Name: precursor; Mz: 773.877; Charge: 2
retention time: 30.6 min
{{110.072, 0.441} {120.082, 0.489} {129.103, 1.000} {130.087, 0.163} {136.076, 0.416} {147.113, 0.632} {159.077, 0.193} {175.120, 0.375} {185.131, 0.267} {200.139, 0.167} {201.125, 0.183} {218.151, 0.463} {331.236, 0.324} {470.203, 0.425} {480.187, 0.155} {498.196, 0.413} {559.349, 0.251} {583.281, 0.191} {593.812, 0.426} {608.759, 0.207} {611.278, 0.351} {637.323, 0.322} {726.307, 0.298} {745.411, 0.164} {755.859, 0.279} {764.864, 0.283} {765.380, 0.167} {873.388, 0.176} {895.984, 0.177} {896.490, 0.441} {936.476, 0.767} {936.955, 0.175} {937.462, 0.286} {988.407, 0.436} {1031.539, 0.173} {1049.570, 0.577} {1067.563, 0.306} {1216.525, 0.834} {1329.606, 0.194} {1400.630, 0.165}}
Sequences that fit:
* SADSHLDFDLDLAK - 0.99
PTMs: none
Formula: C67H103N17O25
Share of listed intensity explained: 78%
Cleavages seen: 11 of 13
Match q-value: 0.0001
Protein: Arginine--tRNA ligase (argS, A0A1M6KBN1)
Precursor neutral mass: 1545.739 Da
Order taken from the database: S1-A2, L10-D11
Fragment assignments:
immonium H	110.07
immonium F	120.08
y1-H2O	129.10
y1-NH3	130.09
y1	147.11
b2	159.08
int LA	185.13
y2-H2O	200.14
y2-NH3	201.13
y2	218.15
y3	331.24
a5	470.20
b5-H2O	480.19
b5	498.20
y5	559.35
y10^2	593.81
b11^2	608.76
b6	611.28
y11^2	637.32
b7	726.31
precursor-H2O^2	764.86
b8	873.39
y8	936.48
b9	988.41
y9-H2O	1031.54
y9	1049.57
b11	1216.53
b12	1329.61
b13	1400.63

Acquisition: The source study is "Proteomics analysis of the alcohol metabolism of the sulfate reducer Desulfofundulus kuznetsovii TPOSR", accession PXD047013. Origin (species): Desulfofundulus sp. TPOSR. Experimental condition: strain: TPOSR (DSM 110707); genome: GCF_011393055.1; material: cells; treatment: lactate (20 mM) as electron donor; time: mid-exponential phase. For digestion, trypsin was used. Note that the data were acquired on Orbitrap Exploris 480 with HCD fragmentation.